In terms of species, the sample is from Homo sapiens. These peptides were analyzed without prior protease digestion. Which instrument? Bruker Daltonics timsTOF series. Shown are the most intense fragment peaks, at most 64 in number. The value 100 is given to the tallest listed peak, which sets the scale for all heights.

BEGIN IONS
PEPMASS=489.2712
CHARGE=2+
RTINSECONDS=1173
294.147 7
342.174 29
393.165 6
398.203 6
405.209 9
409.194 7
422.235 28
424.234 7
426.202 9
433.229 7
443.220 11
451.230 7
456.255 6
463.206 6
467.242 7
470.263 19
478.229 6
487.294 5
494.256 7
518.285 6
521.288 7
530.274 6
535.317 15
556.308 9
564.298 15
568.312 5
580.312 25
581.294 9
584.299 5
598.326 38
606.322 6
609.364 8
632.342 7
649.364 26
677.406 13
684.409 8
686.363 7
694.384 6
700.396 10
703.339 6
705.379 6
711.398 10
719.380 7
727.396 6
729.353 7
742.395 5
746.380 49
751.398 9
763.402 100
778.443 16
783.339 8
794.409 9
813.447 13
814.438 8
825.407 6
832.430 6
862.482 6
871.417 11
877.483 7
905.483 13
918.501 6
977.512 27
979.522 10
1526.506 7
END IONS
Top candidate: TLNNIKQF
Match probability: 99%
Other contenders: none found
Mods: none
Calculated mass: 976.5342 Da
Source protein: ATP-dependent RNA helicase DDX1 (DDX1, Q92499)
Organism: Homo sapiens
Precursor neutral mass: 976.528 Da
Fragment matches: 763.402 = y6; 746.380 = y6-NH3; 342.174 = int(LNN); 422.235 = y3; 649.364 = y5; 470.263 = int(NNIK); 535.317 = y4; 443.220 = b4; 556.308 = b5; 405.209 = y3-NH3; 426.202 = b4-NH3; 684.409 = b6; 294.147 = y2; 632.342 = y5-NH3; 518.285 = y4-NH3